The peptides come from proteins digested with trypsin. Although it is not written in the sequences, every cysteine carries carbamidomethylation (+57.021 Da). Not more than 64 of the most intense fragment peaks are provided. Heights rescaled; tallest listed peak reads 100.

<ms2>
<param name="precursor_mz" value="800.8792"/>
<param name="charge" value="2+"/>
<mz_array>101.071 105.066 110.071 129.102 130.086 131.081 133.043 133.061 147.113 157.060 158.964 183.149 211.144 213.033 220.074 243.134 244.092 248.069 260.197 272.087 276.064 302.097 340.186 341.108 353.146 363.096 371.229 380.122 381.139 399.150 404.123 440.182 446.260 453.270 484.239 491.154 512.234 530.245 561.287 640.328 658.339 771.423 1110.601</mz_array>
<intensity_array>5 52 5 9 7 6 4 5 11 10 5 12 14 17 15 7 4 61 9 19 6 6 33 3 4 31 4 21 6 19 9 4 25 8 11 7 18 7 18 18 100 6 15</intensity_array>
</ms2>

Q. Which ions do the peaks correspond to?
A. 147.113 [y(1)]; 260.197 [y(2)]; 446.260 [y(4)]; 561.287 [y(5)]; 658.339 [y(6)]; 771.423 [y(7)]; 1110.601 [y(10)]; 248.069 [b(2)]; 363.096 [b(3)]; 491.154 [b(4)]; 129.102 [y(1)-H2O]; 130.086 [y(1)-NH3]; 371.229 [y(3)-H2O]; 640.328 [y(6)-H2O]; 220.074 [a(2)]; 183.149 [int(PL-CO)]; 211.144 [int(PL)]; 243.134 [int(LE)]; 244.092 [int(DQ)]; 276.064 [int(CD)]; 302.097 [int(N(+0.98)GE)]; 340.186 [int(PLE)]; 399.150 [int(PN(+0.98)GE)]; 404.123 [int(CDQ)]; 453.270 [int(PLEI)]; 512.234 [int(PN(+0.98)GEI)]; 101.071 [immonium Q]; 133.043 [immonium C(cam)]

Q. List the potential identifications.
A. SCDQPLEIPN(+0.98)GEIK
P(correct): 99%
Also possible: -

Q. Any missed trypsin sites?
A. No missed cleavages.

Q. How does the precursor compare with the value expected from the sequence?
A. Theoretical m/z 800.8798; mass error -0.7 ppm.